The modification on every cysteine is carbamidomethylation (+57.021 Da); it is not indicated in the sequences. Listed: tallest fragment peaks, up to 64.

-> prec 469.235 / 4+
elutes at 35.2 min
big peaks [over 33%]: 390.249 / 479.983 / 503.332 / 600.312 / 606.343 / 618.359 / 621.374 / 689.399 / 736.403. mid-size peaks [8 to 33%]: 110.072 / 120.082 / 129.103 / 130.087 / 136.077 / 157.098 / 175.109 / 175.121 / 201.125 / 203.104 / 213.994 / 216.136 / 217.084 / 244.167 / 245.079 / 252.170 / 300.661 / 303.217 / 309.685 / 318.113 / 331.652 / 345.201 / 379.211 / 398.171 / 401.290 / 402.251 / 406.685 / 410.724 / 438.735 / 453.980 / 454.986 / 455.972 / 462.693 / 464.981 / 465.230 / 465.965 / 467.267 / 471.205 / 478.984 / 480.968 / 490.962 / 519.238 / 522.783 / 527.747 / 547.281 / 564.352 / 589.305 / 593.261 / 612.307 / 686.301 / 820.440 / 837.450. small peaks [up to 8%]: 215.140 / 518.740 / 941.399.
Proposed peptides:
#1 SKHSEQDELMADISKR (70%)
#2 SKHSEQN[Deamidated]ELMADISKR (20%)
Measured neutral mass: 1872.911 Da
Annotated peaks (top candidate): 175.121 -> y1 +R, 303.217 -> y2 +K, 390.249 -> y3 +S, 503.332 -> y4 +I, 252.170 -> y4²⁺, 618.359 -> y5 +D, 309.685 -> y5²⁺, 689.399 -> y6 +A, 345.201 -> y6²⁺, 820.440 -> y7 +M, 410.724 -> y7²⁺, 467.267 -> y8²⁺ +L, 589.305 -> y10²⁺ +DE, 216.136 -> b2 +SK, 406.685 -> b7²⁺, 941.399 -> b8 +E, 471.205 -> b8²⁺, 527.747 -> b9²⁺ +L, 593.261 -> b10²⁺ +M, 686.301 -> b12²⁺ +AD, 522.783 -> y9-H2O²⁺, 398.171 -> b7-NH3²⁺, 462.693 -> b8-NH3²⁺, 518.740 -> b9-H2O²⁺, 519.238 -> b9-NH3²⁺, 464.981 -> precursor-NH3⁴⁺, 201.125 -> internal IS, 217.084 -> internal SE, 245.079 -> internal DE, 318.113 -> internal MAD, 110.072 -> imm. H, 465.230 -> precursor-NH3⁴⁺ isotope

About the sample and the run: Organism: Homo sapiens. Digest: trypsin. Precursors were fragmented using HCD.